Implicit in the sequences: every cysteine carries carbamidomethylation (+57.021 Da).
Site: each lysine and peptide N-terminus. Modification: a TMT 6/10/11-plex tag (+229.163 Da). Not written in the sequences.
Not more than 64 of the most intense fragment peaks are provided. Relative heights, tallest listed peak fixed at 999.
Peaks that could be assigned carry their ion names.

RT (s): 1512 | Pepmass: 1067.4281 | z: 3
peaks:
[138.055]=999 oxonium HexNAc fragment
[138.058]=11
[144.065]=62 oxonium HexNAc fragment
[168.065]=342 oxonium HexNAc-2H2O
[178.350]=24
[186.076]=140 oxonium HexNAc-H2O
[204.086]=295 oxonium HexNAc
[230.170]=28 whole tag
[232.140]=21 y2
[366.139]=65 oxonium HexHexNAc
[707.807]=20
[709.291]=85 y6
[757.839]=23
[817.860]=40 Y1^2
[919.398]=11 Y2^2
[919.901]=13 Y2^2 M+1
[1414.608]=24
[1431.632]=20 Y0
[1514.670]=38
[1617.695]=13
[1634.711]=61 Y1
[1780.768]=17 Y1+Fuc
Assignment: N(HexNAc4Hex5Fuc1)YTDCTSEGR
Confidence: good
Not ruled out: nothing close
PTMs: an N-glycan of composition HexNAc4Hex5Fuc1 on N1
Theoretical neutral mass: 3199.2694 Da
Error: -2.2 ppm
Explained intensity: 93%
Backbone bonds with an ion: 2 of 9
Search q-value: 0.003
Precursor neutral mass: 3199.262 Da

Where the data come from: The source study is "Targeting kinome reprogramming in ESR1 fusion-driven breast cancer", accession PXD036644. Species in the dataset: Homo sapiens and Mus musculus. Cleaved with trypsin. Peptides were fragmented with HCD and the spectra were recorded on LTQ Orbitrap.